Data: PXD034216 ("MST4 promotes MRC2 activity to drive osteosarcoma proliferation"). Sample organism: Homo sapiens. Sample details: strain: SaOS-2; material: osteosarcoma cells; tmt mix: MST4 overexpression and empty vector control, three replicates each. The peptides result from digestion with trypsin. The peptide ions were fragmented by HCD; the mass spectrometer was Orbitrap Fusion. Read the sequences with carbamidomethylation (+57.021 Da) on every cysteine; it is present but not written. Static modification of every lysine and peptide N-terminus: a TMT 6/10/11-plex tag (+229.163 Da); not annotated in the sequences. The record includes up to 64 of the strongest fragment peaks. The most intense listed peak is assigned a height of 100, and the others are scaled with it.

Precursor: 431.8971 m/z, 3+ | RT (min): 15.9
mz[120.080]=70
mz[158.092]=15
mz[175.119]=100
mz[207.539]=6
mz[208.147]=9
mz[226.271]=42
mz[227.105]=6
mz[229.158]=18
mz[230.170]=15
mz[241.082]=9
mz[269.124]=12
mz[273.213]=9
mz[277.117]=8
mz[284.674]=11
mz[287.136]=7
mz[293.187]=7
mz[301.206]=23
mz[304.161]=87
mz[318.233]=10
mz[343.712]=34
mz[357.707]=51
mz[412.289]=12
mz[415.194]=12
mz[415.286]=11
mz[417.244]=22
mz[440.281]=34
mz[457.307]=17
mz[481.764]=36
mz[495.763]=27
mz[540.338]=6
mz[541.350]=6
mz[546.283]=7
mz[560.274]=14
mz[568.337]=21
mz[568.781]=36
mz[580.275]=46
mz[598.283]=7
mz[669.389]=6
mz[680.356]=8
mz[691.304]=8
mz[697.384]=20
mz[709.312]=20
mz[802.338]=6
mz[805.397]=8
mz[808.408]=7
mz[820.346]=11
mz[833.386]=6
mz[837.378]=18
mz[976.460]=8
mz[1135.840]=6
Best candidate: ARQEFEER
P(correct): 0.99
Competing matches: none in contention
Mods: only the fixed ones; Molecular formula: C52[13C]4H89N16[15N]O18; Monoisotopic mass: 1292.6676 Da; Intensity explained: 66%; Bond coverage: 6 of 7; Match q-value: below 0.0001
Peaks accounted for: 120.080 [imm. F], 158.092 [y(1)-NH3], 175.119 [y(1)], 229.158 [b(2)²⁺], 230.170 [intact tag], 273.213 [a(1)], 277.117 [int(EF)], 284.674 [b(3)-NH3²⁺], 287.136 [y(2)-NH3], 293.187 [b(3)²⁺], 301.206 [b(1)], 304.161 [y(2)], 357.707 [b(4)²⁺], 415.194 [y(3)-H2O], 440.281 [b(2)-NH3], 457.307 [b(2)], 495.763 [b(6)²⁺], 568.337 [b(3)-NH3], 580.275 [y(4)], 691.304 [y(5)-H2O], 697.384 [b(4)-NH3], 709.312 [y(5)], 820.346 [y(6)-NH3], 837.378 [y(6)]